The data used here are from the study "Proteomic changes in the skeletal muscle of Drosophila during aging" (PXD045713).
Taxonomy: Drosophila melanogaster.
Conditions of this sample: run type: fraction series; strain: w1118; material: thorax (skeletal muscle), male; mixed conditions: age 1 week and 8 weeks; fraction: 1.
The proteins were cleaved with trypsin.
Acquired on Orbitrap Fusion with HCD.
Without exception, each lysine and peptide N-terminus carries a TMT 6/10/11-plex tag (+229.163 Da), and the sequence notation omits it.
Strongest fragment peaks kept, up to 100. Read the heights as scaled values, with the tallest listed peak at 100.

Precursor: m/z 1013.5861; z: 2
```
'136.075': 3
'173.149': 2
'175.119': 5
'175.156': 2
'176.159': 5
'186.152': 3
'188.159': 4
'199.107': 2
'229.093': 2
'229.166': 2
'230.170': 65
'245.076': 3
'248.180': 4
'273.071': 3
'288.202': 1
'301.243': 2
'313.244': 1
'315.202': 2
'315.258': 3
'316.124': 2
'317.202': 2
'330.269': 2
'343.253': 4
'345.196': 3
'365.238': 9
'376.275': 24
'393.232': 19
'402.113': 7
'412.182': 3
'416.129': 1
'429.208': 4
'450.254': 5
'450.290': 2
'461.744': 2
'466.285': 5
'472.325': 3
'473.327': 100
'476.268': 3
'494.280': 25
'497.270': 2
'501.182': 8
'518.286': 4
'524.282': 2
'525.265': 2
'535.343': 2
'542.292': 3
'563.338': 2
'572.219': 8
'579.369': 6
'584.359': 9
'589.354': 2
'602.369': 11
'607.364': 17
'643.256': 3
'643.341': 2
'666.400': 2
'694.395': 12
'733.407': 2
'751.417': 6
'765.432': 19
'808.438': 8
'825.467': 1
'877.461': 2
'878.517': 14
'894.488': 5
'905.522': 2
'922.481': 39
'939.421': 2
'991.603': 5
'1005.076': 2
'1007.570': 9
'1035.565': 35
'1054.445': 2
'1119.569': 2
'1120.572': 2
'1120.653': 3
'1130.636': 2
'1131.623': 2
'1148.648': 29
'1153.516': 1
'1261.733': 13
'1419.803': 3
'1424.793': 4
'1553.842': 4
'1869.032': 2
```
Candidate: YTISGGNLIIYEPK
Confidence in the match: 99%
Could also be: nothing close
PTMs: only the fixed ones
Measured neutral mass: 2025.158 Da
Stretches of unproven order: none
What each peak is: {"473.33": "y2", "230.17": "whole tag", "922.48": "b7", "1035.57": "b8", "1148.65": "b9", "494.28": "b2", "376.28": "y1", "765.43": "y4", "393.23": "b1", "607.36": "b3", "878.52": "y5", "1261.73": "b10", "694.40": "b4", "602.37": "y3", "1007.57": "a8", "584.36": "y3-H2O", "365.24": "a1", "808.44": "b6", "579.37": "a3", "751.42": "b5", "894.49": "a7", "991.60": "y6", "466.29": "a2", "1424.79": "b11", "1553.84": "b12", "1120.65": "a9", "1419.80": "y11", "476.27": "b2-H2O", "136.08": "imm. Y", "666.40": "a4", "1005.08": "precursor-NH3^2", "589.35": "b3-H2O", "316.12": "int. SGGN", "229.09": "int. GGN", "1131.62": "b9-NH3", "1130.64": "b9-H2O", "733.41": "b5-H2O"}